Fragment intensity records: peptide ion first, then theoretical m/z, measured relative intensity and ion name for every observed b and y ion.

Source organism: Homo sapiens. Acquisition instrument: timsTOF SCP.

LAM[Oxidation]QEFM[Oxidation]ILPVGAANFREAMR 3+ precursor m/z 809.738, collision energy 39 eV
332.164 [97] (b3)
405.208 [99] (y6^2)
460.222 [51] (b4)
506.239 [80] (y4)
589.265 [19] (b5)
659.838 [58] (y12^2)
662.340 [65] (y5)
716.380 [88] (y13^2)
736.333 [26] (b6)
772.922 [75] (y14^2)
809.409 [54] (y6)
846.440 [94] (y15^2)
883.369 [61] (b7)
919.974 [100] (y16^2)
984.495 [79] (y17^2)
996.453 [53] (b8)
1048.524 [84] (y18^2)
1122.042 [20] (y19^2)

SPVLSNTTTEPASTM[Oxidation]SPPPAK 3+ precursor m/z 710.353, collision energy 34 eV
284.160 [53] (b3)
315.203 [49] (y3)
397.245 [58] (b4)
412.255 [56] (y4)
422.715 [76] (y8^2)
466.231 [35] (y9^2)
501.750 [43] (y10^2)
509.308 [88] (y5)
550.276 [97] (y11^2)
596.340 [25] (y6)
614.798 [64] (y12^2)
699.367 [38] (b7)
800.415 [38] (b8)
823.391 [57] (y16^2)
844.423 [30] (y8)
901.463 [24] (b9)
923.449 [58] (y18^2)
931.455 [42] (y9)
1030.505 [100] (b10)
1099.545 [20] (y11)
1198.595 [22] (b12)

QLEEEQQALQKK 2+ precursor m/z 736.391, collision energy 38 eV
242.150 [28] (b2)
275.208 [50] (y2)
371.193 [49] (b3)
403.266 [31] (y3)
500.235 [28] (b4)
516.350 [40] (y4)
587.388 [100] (y5)
629.278 [48] (b5)
715.446 [49] (y6)
757.336 [25] (b6)
843.505 [58] (y7)
885.395 [19] (b7)
956.432 [52] (b8)
972.547 [28] (y8)
1069.516 [13] (b9)
1101.590 [31] (y9)
1230.632 [18] (y10)
1325.670 [15] (b11)

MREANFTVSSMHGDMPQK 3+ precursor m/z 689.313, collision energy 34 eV
372.224 [25] (y3)
406.690 [100] (y7^2)
417.191 [42] (b3)
425.697 [62] (b7^2)
503.265 [39] (y4)
518.748 [78] (b9^2)
559.242 [13] (y10^2)
602.271 [33] (b5)
675.313 [36] (y6)
696.313 [70] (b12^2)
749.340 [51] (b6)
782.338 [74] (b14^2)
812.372 [29] (y7)
847.858 [41] (b15^2)
850.388 [26] (b7)
896.384 [64] (b16^2)
943.412 [56] (y8)
949.456 [14] (b8)
960.414 [64] (b17^2)
1117.476 [34] (y10)
1123.520 [13] (b10)

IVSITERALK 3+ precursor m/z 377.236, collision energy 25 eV
359.216 [70] (y6^2)
415.758 [86] (y7^2)
459.274 [100] (y8^2)
487.335 [51] (y4)
508.809 [5] (y9^2)
616.378 [60] (y5)
717.425 [34] (y6)
830.509 [45] (y7)
870.504 [31] (b8)
917.541 [36] (y8)

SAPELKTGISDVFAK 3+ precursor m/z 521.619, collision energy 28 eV
365.218 [25] (y3)
449.256 [45] (b9^2)
464.287 [37] (y4)
654.364 [37] (y12^2)
666.346 [35] (y6)
702.890 [100] (y13^2)
779.430 [27] (y7)
836.451 [17] (y8)
937.499 [49] (y9)

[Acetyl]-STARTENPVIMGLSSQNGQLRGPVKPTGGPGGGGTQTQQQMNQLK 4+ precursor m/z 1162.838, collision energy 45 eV
499.749 [98] (b9^2)
502.298 [21] (y4)
556.291 [60] (b10^2)
621.811 [76] (b11^2)
650.322 [69] (b12^2)
688.326 [100] (b6)
802.369 [52] (b7)
836.907 [33] (y16^2)
914.947 [70] (b17^2)
1057.026 [84] (y21^2)

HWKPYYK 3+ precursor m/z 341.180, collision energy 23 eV
285.650 [84] (y4^2)
310.176 [85] (y2)
324.146 [91] (b2)
438.214 [60] (b6^2)
452.240 [39] (b3)
473.239 [100] (y3)
570.292 [60] (y4)

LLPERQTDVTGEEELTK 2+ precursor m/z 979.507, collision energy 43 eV
490.287 [100] (y4)
805.394 [56] (y7)
1005.510 [72] (y9)
1052.573 [27] (b9)
1153.621 [37] (b10)